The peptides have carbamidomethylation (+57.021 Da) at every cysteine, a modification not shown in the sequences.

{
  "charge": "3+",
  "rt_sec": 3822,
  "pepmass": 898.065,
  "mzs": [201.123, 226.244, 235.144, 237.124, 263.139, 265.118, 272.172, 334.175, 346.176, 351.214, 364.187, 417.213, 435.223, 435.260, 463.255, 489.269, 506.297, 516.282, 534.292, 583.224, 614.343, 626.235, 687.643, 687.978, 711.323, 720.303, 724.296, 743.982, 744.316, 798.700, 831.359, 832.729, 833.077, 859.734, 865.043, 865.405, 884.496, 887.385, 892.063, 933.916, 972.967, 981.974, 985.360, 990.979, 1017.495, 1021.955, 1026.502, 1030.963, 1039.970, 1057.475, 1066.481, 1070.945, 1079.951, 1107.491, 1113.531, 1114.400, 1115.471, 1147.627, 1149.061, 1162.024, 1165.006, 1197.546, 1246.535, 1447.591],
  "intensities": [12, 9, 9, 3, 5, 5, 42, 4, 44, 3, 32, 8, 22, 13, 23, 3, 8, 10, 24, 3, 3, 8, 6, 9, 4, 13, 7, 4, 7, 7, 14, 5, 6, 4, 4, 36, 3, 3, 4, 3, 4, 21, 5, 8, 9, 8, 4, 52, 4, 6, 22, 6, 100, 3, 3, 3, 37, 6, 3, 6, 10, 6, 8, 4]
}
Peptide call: VTYVAPPRPPS(ph)PVHEGSEEGSS(ph)PR - probable
PTMs: phosphorylation on S11 and phosphorylation on S22; Molecular formula: C110H172N32O43P2; Calculated mass: 2691.1731 Da; Intensity explained: 79%; Cleavages seen: 12 of 23; Measured neutral mass: 2691.173 Da
Identified fragments:
m/z 1079.951: y19++
m/z 1030.963: y19-H3PO4++
m/z 346.176: b3-H2O
m/z 272.172: y2
m/z 1115.471: y20++
m/z 865.405: p-H3PO4+++
m/z 364.187: b3
m/z 534.292: b5
m/z 463.255: b4
m/z 1066.481: y20-H3PO4++
m/z 435.223: TYVA internal
m/z 831.359: y22+++
m/z 435.260: a4
m/z 201.123: b2
m/z 1165.006: y21++
m/z 516.282: b5-H2O
m/z 235.144: YV-CO internal
m/z 626.235: y11++
m/z 1246.535: y22++
m/z 506.297: a5
m/z 724.296: y13++
m/z 1162.024: b22-H3PO4++
m/z 1070.945: y19-H2O++
m/z 1147.627: b11-H3PO4
m/z 1197.546: y22-H3PO4++
m/z 265.118: TY internal
m/z 985.360: y9
m/z 263.139: YV internal
m/z 334.175: YVA internal
m/z 865.043: y23+++
m/z 892.063: p-H2O+++
m/z 1447.591: y13
m/z 351.214: PPR internal
m/z 237.124: TY-CO internal
m/z 887.385: y9-H3PO4
m/z 884.496: b8
m/z 933.916: y17-H3PO4++
m/z 583.224: y5
m/z 1114.400: y10

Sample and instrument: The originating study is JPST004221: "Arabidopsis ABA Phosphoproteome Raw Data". Taxonomy: Arabidopsis thaliana. Sample details: strain: Col-0; genotype: wild type; material: root; treatment: abscisic acid (ABA); dose: 50 µM; time: 0 min; extract: phosphopeptide enrichment (HAMMOC). The digestion used trypsin. Instrument: Q Exactive; fragmentation: HCD.